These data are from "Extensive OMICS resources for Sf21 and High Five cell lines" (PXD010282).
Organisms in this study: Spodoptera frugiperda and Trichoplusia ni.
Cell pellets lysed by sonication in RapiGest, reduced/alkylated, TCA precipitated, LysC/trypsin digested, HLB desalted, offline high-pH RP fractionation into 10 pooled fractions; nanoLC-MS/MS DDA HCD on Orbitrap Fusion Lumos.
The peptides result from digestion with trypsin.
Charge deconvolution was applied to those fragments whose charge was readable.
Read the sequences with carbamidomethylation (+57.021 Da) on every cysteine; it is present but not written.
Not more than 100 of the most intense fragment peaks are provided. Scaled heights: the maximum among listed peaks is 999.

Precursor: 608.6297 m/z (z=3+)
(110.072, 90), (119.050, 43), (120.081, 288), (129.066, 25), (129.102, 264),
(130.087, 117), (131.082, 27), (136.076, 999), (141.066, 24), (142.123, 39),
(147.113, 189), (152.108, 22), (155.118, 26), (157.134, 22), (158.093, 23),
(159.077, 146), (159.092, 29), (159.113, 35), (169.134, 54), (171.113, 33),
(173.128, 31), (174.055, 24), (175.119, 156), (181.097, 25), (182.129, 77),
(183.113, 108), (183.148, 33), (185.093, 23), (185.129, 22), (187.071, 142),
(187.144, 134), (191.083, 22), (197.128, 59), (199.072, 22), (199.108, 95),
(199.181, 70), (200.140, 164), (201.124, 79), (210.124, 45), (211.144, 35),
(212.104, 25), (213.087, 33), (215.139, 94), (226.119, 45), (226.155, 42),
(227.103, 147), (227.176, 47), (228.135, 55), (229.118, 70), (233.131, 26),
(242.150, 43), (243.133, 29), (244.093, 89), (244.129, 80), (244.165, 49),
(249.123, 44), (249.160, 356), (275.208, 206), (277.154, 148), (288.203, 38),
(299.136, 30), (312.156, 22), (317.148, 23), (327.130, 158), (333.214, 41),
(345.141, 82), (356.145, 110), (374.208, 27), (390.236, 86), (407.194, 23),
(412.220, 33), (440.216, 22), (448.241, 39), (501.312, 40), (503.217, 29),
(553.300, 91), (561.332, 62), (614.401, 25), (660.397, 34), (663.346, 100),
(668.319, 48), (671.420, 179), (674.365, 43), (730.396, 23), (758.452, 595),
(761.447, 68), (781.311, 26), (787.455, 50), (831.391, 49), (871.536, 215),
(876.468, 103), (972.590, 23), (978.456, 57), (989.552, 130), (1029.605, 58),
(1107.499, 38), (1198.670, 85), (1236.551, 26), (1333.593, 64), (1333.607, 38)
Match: YLLTPEEFYDYN(deam)KK
Estimated probability: 0.98
PTMs: deamidation on N12; Molecular formula: C87H122N16O27; Calculated monoisotopic mass: 1822.8665 Da; Explained intensity: 37%; Neutral mass: 1822.867 Da
What each peak is:
147.113: y1
275.208: y2
553.300: y4
668.319: y5
831.391: y6
978.456: y7
1107.499: y8
1236.551: y9
1333.593: y10
277.154: b2
390.236: b3
129.102: y1-H2O
130.087: y1-NH3
407.194: y6-H2O++
249.160: a2
356.145: int. PEE
503.217: int. PEEF
120.081: imm. F
136.076: imm. Y